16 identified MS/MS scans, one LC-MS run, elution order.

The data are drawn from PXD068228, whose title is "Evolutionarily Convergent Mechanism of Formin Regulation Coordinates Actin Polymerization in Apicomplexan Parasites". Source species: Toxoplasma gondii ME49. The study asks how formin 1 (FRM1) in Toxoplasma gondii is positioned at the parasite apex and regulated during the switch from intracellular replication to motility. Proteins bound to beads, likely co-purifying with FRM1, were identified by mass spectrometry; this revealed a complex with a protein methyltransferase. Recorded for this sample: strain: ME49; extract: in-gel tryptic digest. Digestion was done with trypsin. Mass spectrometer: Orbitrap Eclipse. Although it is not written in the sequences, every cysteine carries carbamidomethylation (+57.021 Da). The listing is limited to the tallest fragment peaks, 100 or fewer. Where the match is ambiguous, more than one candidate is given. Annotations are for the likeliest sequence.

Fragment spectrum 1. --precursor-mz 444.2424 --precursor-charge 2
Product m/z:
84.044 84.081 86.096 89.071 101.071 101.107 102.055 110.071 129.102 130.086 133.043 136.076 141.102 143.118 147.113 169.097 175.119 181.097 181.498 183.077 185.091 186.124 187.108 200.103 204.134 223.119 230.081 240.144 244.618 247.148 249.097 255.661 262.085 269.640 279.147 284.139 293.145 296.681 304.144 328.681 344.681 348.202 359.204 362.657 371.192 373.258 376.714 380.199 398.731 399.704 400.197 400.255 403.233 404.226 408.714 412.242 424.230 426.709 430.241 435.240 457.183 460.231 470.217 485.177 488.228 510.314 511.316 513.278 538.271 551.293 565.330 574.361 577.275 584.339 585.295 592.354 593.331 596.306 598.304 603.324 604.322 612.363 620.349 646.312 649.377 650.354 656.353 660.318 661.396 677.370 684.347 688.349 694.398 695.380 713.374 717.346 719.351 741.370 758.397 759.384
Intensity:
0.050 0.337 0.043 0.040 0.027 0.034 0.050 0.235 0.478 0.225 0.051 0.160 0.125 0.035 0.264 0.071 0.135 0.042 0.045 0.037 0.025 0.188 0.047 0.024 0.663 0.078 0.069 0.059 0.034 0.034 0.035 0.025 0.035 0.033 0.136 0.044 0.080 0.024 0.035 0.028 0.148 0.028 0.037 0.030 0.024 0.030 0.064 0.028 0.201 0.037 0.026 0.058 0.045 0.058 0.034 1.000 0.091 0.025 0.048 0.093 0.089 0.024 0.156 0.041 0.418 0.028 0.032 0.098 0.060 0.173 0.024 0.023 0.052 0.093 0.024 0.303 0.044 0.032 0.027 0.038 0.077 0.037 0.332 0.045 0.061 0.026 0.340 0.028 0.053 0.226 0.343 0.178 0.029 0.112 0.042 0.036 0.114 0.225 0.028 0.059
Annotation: 84.081 -> imm K-NH3, 101.107 -> imm K, 129.102 -> y1-H2O, 130.086 -> y1-NH3, 147.113 -> y1, 186.124 -> y2-H2O, 187.108 -> y2-NH3, 204.134 -> y2, 240.144 -> b2-CH4SO, 244.618 -> b4 2+, 284.139 -> b5-H2O 2+, 293.145 -> b5 2+, 304.144 -> b2, 371.192 -> b7 2+, 400.255 -> y4, 412.242 -> prec-CH4SO 2+, 424.230 -> b4-CH4SO, 435.240 -> prec-H2O 2+, 460.231 -> a4, 470.217 -> b4-H2O, 488.228 -> b4, 584.339 -> y6, 620.349 -> b6-CH4SO, 656.353 -> a6, 677.370 -> b7-CH4SO, 684.347 -> b6, 713.374 -> a7, 741.370 -> b7
Assignment: M[Oxidation]RPSPVGK, probability 99%

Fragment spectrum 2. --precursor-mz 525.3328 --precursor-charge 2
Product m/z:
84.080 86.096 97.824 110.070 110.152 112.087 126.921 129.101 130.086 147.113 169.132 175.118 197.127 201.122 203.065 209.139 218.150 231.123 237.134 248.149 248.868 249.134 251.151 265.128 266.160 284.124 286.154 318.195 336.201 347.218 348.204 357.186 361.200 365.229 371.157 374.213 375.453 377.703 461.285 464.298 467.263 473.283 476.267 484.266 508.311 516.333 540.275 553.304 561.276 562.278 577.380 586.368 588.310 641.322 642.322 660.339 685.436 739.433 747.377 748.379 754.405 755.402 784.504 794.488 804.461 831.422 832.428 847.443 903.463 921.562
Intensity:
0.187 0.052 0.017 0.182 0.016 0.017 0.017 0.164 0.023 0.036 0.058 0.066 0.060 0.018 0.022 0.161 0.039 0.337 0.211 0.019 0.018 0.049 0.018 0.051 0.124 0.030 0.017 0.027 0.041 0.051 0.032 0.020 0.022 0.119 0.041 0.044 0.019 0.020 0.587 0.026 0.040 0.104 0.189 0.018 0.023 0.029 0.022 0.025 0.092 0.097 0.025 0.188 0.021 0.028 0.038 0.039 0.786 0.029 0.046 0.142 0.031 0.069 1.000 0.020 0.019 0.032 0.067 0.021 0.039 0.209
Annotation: 84.080 -> imm K-NH3, 86.096 -> imm L/I, 110.070 -> imm H, 112.087 -> imm R-NH3, 175.118 -> y1, 209.139 -> internal-HV-CO, 237.134 -> internal-HV, 248.149 -> b2-H2O, 249.134 -> b2-NH3, 266.160 -> b2, 286.154 -> y2-NH3, 336.201 -> internal-HVV, 347.218 -> b3-H2O, 348.204 -> b3-NH3, 357.186 -> y3-NH3, 365.229 -> b3, 374.213 -> y3, 461.285 -> y8 2+, 464.298 -> b4, 473.283 -> y4, 577.380 -> b5, 586.368 -> y5, 685.436 -> y6, 784.504 -> y7, 921.562 -> y8
Assignment: KHVVLVAQR, probability 99%

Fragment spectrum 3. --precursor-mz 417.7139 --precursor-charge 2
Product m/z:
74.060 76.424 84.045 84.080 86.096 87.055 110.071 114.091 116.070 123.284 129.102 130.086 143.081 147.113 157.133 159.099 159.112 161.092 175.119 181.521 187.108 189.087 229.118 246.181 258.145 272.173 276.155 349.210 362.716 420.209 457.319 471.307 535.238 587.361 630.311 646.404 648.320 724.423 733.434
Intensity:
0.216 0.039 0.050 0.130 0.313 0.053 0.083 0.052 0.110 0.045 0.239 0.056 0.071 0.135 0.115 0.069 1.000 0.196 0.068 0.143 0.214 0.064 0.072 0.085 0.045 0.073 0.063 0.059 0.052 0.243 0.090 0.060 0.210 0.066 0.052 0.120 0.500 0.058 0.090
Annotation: 84.045 -> imm E-H2O, 84.080 -> imm K-NH3, 86.096 -> imm L/I, 129.102 -> y1-H2O, 130.086 -> y1-NH3, 147.113 -> y1, 159.112 -> a2, 187.108 -> b2, 229.118 -> internal-LD, 258.145 -> y2-H2O, 276.155 -> y2, 420.209 -> y4, 535.238 -> y5, 630.311 -> y6-H2O, 648.320 -> y6
Assignment: SVLDGSEK, probability 99%

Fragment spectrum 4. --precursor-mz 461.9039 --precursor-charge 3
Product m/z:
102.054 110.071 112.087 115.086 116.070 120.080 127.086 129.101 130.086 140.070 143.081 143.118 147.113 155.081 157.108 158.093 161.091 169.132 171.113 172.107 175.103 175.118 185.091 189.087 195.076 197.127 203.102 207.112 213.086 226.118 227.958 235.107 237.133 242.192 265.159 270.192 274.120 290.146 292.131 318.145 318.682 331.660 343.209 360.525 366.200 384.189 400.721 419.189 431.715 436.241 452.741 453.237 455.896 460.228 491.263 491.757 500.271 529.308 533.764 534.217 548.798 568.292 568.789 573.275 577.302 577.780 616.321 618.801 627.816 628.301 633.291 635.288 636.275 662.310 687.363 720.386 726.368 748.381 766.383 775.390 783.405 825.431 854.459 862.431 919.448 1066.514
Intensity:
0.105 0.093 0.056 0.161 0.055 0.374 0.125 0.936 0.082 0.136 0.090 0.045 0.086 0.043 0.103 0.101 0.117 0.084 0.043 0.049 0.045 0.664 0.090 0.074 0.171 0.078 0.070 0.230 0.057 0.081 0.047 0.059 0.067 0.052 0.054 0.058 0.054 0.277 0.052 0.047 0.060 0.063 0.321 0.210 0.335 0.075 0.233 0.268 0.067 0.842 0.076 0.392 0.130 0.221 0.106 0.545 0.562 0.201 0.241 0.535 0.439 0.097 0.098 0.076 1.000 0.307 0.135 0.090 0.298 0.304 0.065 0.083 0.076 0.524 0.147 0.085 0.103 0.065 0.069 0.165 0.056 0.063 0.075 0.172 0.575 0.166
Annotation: 102.054 -> a1, 112.087 -> imm R-NH3, 157.108 -> y1-H2O, 158.093 -> y1-NH3, 175.118 -> y1, 203.102 -> a2, 213.086 -> b2-H2O, 265.159 -> y5 2+, 270.192 -> y2-H2O, 343.209 -> y6 2+, 366.200 -> y10 3+, 384.189 -> internal-TGPQ, 400.721 -> y7 2+, 419.189 -> b8-H2O 2+, 436.241 -> y8 2+, 455.896 -> prec-H2O 3+, 491.263 -> y9-H2O 2+, 491.757 -> y9-NH3 2+, 500.271 -> y9 2+, 529.308 -> y5, 548.798 -> y10 2+, 568.292 -> y11-H2O 2+, 568.789 -> y11-NH3 2+, 577.302 -> y11 2+, 783.405 -> y7-NH3, 854.459 -> y8-NH3
Assignment: ETGPQADRPSGIR, probability 99%

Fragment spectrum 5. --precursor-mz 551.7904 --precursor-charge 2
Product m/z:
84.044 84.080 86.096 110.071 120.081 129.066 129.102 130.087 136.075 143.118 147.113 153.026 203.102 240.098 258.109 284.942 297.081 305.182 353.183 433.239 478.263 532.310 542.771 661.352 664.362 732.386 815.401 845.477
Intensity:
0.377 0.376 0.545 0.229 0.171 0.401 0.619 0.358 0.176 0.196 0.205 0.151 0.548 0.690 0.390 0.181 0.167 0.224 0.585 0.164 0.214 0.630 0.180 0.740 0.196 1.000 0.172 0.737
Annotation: 84.044 -> imm E-H2O, 84.080 -> imm K-NH3, 86.096 -> imm L/I, 129.102 -> y1-H2O, 130.087 -> y1-NH3, 147.113 -> y1, 240.098 -> b2-H2O, 258.109 -> b2, 305.182 -> y3, 353.183 -> b3-H2O, 433.239 -> y4, 478.263 -> y9-H2O 2+, 532.310 -> y5, 661.352 -> y6, 732.386 -> y7, 845.477 -> y8
Assignment: EQLAEVQASK, probability 99%

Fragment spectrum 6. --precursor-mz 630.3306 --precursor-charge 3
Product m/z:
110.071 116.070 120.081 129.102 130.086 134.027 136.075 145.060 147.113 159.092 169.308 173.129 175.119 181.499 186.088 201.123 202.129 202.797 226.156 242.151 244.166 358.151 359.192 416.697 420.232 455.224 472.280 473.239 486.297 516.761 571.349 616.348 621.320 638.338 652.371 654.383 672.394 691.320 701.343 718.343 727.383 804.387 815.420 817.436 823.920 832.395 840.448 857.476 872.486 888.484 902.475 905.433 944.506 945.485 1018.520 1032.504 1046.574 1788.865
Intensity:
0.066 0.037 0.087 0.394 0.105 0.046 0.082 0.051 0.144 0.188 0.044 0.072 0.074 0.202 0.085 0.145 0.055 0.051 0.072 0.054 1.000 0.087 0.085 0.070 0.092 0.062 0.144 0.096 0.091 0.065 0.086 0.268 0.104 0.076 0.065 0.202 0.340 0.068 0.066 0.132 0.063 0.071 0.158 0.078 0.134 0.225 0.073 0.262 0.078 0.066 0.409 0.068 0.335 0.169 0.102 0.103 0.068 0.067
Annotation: 129.102 -> y1-H2O, 130.086 -> y1-NH3, 145.060 -> internal-SG, 147.113 -> y1, 186.088 -> internal-GQ, 201.123 -> a2, 226.156 -> y2-H2O, 244.166 -> y2, 359.192 -> y3, 416.697 -> b7 2+, 420.232 -> y8-H2O 2+, 472.280 -> y4, 473.239 -> b8 2+, 516.761 -> b9 2+, 571.349 -> y5, 654.383 -> y6-H2O, 672.394 -> y6, 718.343 -> b6, 832.395 -> b7, 840.448 -> y8-NH3, 857.476 -> y8, 944.506 -> y9, 945.485 -> b8, 1032.504 -> b9
Assignment: LDKVM[Oxidation]DNLSGQTVIDPK, probability 99%

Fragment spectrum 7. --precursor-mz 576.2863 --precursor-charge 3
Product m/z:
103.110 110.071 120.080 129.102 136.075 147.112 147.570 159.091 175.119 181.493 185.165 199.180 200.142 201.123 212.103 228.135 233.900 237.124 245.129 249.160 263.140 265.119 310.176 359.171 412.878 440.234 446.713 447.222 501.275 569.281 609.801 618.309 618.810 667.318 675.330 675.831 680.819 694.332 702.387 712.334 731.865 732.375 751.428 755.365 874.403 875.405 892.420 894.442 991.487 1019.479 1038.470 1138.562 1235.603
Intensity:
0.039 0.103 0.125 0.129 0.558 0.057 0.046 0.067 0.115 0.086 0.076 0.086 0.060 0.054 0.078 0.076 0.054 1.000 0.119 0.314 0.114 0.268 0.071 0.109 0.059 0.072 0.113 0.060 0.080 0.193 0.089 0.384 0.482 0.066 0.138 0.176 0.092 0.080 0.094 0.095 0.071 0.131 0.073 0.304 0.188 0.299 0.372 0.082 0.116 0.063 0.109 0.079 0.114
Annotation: 110.071 -> imm H, 120.080 -> imm F, 136.075 -> imm Y, 159.091 -> imm W, 175.119 -> y1, 200.142 -> internal-IN-CO, 212.103 -> internal-NP, 228.135 -> internal-IN, 237.124 -> a2, 245.129 -> internal-PF, 265.119 -> b2, 359.171 -> internal-NPF, 440.234 -> y4, 446.713 -> y7 2+, 569.281 -> y5, 609.801 -> y10-NH3 2+, 618.309 -> y10 2+, 618.810 -> y10 2+ isotope, 675.330 -> y11 2+, 675.831 -> y11 2+ isotope, 755.365 -> y6, 874.403 -> y7-H2O, 892.420 -> y7, 991.487 -> y8, 1138.562 -> y9, 1235.603 -> y10
Assignment: TYINPFVHWEAHGR, probability 99%

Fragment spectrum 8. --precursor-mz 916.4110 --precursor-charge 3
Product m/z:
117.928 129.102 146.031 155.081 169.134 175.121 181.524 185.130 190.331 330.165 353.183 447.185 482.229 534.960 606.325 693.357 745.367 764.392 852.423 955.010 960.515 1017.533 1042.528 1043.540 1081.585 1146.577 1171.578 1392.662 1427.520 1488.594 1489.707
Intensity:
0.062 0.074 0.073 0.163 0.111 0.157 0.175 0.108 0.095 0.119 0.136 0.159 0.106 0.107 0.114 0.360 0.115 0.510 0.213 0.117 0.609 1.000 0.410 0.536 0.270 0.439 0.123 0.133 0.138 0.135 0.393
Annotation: 155.081 -> internal-GP, 175.121 -> y1, 353.183 -> b3-NH3, 482.229 -> b4-NH3, 606.325 -> y6, 693.357 -> y7, 764.392 -> y8, 960.515 -> y10, 1017.533 -> y11, 1146.577 -> y12
Assignment: QQIEEEGEEDGDELEGPVASSASSVR, probability 90%

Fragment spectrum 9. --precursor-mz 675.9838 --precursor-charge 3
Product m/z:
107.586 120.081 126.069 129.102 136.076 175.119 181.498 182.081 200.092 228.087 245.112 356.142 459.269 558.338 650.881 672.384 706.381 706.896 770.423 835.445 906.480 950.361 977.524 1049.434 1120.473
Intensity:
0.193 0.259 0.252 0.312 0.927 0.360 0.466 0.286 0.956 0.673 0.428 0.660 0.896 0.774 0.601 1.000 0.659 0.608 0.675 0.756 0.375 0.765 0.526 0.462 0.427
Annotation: 136.076 -> imm Y, 175.119 -> y1, 459.269 -> y4, 558.338 -> y5, 672.384 -> y6, 835.445 -> y7, 906.480 -> y8, 950.361 -> b8, 977.524 -> y9, 1049.434 -> b9, 1120.473 -> b10
Assignment: YGCMHMVAVAAYNVGNIR, probability 90%

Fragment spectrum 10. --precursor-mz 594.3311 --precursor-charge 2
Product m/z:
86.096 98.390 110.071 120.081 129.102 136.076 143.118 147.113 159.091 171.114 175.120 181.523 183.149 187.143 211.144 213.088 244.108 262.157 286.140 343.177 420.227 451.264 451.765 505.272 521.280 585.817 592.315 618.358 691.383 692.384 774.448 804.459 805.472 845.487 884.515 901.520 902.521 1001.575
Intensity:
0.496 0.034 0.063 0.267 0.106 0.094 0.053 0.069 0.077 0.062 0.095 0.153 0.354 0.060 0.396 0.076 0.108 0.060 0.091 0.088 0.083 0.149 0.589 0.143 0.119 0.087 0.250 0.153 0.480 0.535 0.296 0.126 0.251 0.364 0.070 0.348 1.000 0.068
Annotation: 86.096 -> imm L/I, 159.091 -> imm W, 175.120 -> y1, 244.108 -> b2, 343.177 -> b3, 505.272 -> y5, 585.817 -> prec-NH3 2+, 618.358 -> y6, 774.448 -> y8, 845.487 -> y9, 1001.575 -> y11
Assignment: WGVAGVLGSVSR, probability 99%
Likely co-fragmented peptide: DGLPLVATCLK/2 at m/z 593.83, with 147.113 -> y1, 286.140 -> b3, 420.227 -> y3, 521.280 -> y4, 592.315 -> y5, 691.383 -> y6, 901.520 -> y8

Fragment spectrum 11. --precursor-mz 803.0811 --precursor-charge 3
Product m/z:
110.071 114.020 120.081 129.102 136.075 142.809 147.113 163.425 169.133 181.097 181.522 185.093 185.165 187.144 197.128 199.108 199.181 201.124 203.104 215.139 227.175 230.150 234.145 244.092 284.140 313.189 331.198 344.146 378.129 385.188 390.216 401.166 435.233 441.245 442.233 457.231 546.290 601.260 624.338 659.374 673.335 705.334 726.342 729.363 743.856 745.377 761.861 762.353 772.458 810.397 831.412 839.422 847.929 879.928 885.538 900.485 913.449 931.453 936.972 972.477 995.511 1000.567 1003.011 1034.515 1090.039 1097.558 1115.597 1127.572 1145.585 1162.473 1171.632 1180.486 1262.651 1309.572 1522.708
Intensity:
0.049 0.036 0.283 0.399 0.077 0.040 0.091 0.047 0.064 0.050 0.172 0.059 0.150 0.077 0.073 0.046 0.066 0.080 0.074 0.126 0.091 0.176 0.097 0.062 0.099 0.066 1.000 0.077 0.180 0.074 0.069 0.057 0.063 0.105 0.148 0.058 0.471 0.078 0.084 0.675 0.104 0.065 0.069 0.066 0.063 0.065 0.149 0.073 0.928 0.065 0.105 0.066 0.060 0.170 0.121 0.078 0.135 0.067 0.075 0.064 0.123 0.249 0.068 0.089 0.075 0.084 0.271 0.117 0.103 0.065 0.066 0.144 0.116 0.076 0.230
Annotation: 120.081 -> imm F, 129.102 -> y1-H2O, 147.113 -> y1, 185.093 -> internal-PS, 187.144 -> a2, 197.128 -> b2-H2O, 199.181 -> internal-II-CO, 201.124 -> internal-LS, 203.104 -> internal-TT, 215.139 -> b2, 227.175 -> internal-II, 230.150 -> internal-TK, 234.145 -> y2, 284.140 -> internal-PW, 313.189 -> y3-H2O, 331.198 -> y3, 344.146 -> internal-DDI, 378.129 -> internal-FDD, 385.188 -> internal-PWT, 441.245 -> y4-H2O, 442.233 -> y4-NH3, 457.231 -> internal-DDII, 546.290 -> y5, 601.260 -> internal-PWTTD, 659.374 -> y6, 761.861 -> b13 2+, 772.458 -> y7, 885.538 -> y8, 1000.567 -> y9, 1115.597 -> y10, 1127.572 -> b10-H2O, 1145.585 -> b10, 1522.708 -> b13
Assignment: ITKPWTTDTTFDDIILSQPSK, probability 90%

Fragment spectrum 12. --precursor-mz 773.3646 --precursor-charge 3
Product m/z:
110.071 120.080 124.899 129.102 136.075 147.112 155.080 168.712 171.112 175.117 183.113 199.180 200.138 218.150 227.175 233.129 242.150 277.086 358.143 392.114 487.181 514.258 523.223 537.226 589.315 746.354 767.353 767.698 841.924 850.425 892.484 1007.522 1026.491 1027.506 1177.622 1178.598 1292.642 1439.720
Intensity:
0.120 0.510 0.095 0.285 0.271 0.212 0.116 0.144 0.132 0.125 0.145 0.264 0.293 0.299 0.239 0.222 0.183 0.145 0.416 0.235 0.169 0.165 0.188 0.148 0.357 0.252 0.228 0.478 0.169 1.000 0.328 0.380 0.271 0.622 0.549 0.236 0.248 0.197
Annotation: 120.080 -> imm F, 129.102 -> y1-H2O, 136.075 -> imm Y, 147.112 -> y1, 171.112 -> internal-GI, 200.138 -> a2, 218.150 -> y2, 277.086 -> internal-M[Oxidation]E, 358.143 -> b3-NH3, 392.114 -> internal-M[Oxidation]ED, 487.181 -> b4-NH3, 523.223 -> internal-DPYF, 589.315 -> y10 2+, 767.353 -> prec-H2O 3+, 767.698 -> prec-NH3 3+, 850.425 -> y14 2+, 892.484 -> y7, 1007.522 -> y8, 1177.622 -> y10, 1292.642 -> y11, 1439.720 -> y12
Assignment: QVM[Oxidation]EDPYFDGIDFERLEAK, probability 90%

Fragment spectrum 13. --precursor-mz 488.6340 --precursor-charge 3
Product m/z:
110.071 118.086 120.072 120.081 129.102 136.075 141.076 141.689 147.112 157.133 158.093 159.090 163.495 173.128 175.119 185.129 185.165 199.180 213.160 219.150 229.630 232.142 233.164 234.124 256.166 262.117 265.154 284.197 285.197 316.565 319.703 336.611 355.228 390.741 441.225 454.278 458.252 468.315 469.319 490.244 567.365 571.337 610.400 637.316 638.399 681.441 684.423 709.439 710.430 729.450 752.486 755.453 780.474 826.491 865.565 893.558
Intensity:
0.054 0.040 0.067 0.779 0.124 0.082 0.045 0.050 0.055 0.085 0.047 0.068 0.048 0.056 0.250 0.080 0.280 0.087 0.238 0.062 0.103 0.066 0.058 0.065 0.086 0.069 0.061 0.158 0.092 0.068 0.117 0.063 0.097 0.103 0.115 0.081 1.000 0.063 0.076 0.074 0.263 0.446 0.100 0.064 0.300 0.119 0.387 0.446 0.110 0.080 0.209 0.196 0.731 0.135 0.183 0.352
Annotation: 157.133 -> internal-LA-CO, 158.093 -> y1-NH3, 159.090 -> imm W, 175.119 -> y1, 185.129 -> internal-LA, 229.630 -> y3 2+, 256.166 -> internal-LAA, 319.703 -> b6 2+, 390.741 -> b8 2+, 441.225 -> y3-NH3, 454.278 -> b4, 458.252 -> y3, 567.365 -> b5, 571.337 -> y4, 638.399 -> b6, 681.441 -> a7, 684.423 -> y5, 709.439 -> b7, 755.453 -> y6, 780.474 -> b8, 826.491 -> y7, 865.565 -> a9, 893.558 -> b9
Assignment: RPISLAAALLPWR, probability 99%

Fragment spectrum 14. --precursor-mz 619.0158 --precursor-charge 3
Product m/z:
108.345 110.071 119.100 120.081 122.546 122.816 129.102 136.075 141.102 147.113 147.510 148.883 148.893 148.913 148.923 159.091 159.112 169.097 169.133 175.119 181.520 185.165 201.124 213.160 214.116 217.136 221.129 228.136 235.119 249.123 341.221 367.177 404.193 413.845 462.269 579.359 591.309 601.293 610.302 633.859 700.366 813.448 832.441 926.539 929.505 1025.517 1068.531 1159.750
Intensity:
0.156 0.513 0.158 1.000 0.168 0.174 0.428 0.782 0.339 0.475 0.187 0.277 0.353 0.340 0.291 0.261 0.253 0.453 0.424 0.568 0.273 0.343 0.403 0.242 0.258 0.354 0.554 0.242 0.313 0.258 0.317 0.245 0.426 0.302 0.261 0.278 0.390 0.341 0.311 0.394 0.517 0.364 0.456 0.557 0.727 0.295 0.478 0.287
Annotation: 175.119 -> y1, 462.269 -> y4, 591.309 -> y5, 700.366 -> b6, 813.448 -> b7, 832.441 -> y8, 926.539 -> b8, 929.505 -> y9
Assignment: DVTIRDILPAGLELSSR, probability 90%

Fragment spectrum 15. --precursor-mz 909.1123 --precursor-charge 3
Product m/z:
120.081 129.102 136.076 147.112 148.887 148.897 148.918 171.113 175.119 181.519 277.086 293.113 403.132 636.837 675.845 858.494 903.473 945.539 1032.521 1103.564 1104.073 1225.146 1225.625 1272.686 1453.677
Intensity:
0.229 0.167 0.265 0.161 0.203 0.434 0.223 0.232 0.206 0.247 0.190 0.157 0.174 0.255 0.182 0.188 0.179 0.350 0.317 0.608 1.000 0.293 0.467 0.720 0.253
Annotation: 120.081 -> imm F, 171.113 -> internal-LG, 175.119 -> y1, 277.086 -> b2, 403.132 -> b4-H2O, 636.837 -> y12 2+, 858.494 -> y8, 903.473 -> y17 2+, 945.539 -> y9, 1103.564 -> y20 2+, 1104.073 -> y20 2+ isotope, 1225.146 -> y23 2+, 1272.686 -> y12, 1453.677 -> b13
Assignment: M[Oxidation]EGSVPFRPFSAMPTESESLGALLR, probability 90%

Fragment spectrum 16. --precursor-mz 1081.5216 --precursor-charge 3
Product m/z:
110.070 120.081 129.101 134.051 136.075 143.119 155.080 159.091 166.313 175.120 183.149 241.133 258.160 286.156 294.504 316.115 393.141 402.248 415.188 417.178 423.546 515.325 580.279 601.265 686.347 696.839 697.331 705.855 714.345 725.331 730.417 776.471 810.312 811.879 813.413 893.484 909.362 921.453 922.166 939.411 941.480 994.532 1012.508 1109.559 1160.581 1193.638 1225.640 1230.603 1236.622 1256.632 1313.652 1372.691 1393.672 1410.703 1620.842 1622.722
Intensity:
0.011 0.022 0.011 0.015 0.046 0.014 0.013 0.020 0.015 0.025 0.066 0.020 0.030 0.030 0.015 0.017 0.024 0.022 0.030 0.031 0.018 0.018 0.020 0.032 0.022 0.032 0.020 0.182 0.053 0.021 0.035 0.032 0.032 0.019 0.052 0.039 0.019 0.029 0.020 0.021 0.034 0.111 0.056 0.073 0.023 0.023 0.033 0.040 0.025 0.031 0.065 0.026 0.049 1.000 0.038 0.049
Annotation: 120.081 -> imm F, 136.075 -> imm Y, 155.080 -> internal-PG, 159.091 -> imm W, 175.120 -> y1, 258.160 -> a2, 286.156 -> b2, 316.115 -> internal-EGE, 393.141 -> internal-YDN, 402.248 -> y3, 417.178 -> internal-PGFD, 515.325 -> y4, 601.265 -> b5, 686.347 -> a6, 696.839 -> y12-H2O 2+, 697.331 -> y12-NH3 2+, 705.855 -> y12 2+, 714.345 -> b6, 730.417 -> y6, 813.413 -> b7, 893.484 -> y7, 941.480 -> b8, 994.532 -> y8, 1012.508 -> b9, 1109.559 -> y9, 1230.603 -> b11, 1256.632 -> y10, 1313.652 -> y11, 1410.703 -> y12, 1620.842 -> y14, 1622.722 -> b14
Assignment: WVEGEIVQAM[Oxidation]AYDNPIPGFDTYNTINLR, probability 99%